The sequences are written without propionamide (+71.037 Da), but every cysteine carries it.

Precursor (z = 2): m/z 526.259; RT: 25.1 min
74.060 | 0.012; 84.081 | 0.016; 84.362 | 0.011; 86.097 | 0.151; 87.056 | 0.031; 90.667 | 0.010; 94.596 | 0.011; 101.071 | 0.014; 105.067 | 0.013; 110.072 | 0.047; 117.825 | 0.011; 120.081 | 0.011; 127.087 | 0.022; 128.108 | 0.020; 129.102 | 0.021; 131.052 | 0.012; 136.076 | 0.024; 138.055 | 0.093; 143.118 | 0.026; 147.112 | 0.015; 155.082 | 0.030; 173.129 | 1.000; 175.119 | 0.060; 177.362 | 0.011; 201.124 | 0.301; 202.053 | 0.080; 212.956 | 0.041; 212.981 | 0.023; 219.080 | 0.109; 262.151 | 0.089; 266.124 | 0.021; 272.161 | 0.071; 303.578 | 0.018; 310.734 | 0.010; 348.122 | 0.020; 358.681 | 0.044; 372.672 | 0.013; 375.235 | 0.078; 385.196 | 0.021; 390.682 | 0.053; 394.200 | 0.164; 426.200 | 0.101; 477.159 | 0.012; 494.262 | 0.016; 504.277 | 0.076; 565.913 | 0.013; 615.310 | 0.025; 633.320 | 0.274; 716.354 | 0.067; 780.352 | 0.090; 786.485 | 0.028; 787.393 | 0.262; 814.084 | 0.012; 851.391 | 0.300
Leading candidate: SIAM[+15.9949]EEISR
Probability correct: 0.99
Mods: oxidation on M4
Chemical formula: C42H74N12O17S
Theoretical neutral mass: 1050.5016 Da
Share of listed intensity explained: 82%
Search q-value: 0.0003
Observed mass: 1050.503 Da
Termini: one end was not made by the enzyme
Fragment assignments:
74.060 | 0.012 unknown; 84.081 | 0.016 unknown; 84.362 | 0.011 unknown; 86.097 | 0.151 imm. L/I; 87.056 | 0.031 unknown; 90.667 | 0.010 unknown; 94.596 | 0.011 unknown; 101.071 | 0.014 unknown; 105.067 | 0.013 unknown; 110.072 | 0.047 unknown; 117.825 | 0.011 unknown; 120.081 | 0.011 unknown; 127.087 | 0.022 unknown; 128.108 | 0.020 unknown; 129.102 | 0.021 unknown; 131.052 | 0.012 unknown; 136.076 | 0.024 unknown; 138.055 | 0.093 unknown; 143.118 | 0.026 unknown; 147.112 | 0.015 unknown; 155.082 | 0.030 unknown; 173.129 | 1.000 a2; 175.119 | 0.060 y1; 177.362 | 0.011 unknown; 201.124 | 0.301 b2; 202.053 | 0.080 unknown; 212.956 | 0.041 unknown; 212.981 | 0.023 unknown; 219.080 | 0.109 AM[+15.9949] internal; 262.151 | 0.089 y2; 266.124 | 0.021 unknown; 272.161 | 0.071 b3; 303.578 | 0.018 unknown; 310.734 | 0.010 unknown; 348.122 | 0.020 AM[+15.9949]E internal; 358.681 | 0.044 y6-CH4SO(2+); 372.672 | 0.013 unknown; 375.235 | 0.078 y3; 385.196 | 0.021 unknown; 390.682 | 0.053 y6(2+); 394.200 | 0.164 y7-CH4SO(2+); 426.200 | 0.101 y7(2+); 477.159 | 0.012 unknown; 494.262 | 0.016 prec-CH4SO(2+); 504.277 | 0.076 y4; 565.913 | 0.013 unknown; 615.310 | 0.025 y5-H2O; 633.320 | 0.274 y5; 716.354 | 0.067 y6-CH4SO; 780.352 | 0.090 y6; 786.485 | 0.028 unknown; 787.393 | 0.262 y7-CH4SO; 814.084 | 0.012 unknown; 851.391 | 0.300 y7

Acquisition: Derived from Bos taurus. Sample conditions: strain: German Holstein; material: kidney cortex and medulla; medium: total mixed ration, 15% crude protein. For digestion, trypsin was used. The spectra were recorded on Q Exactive HF.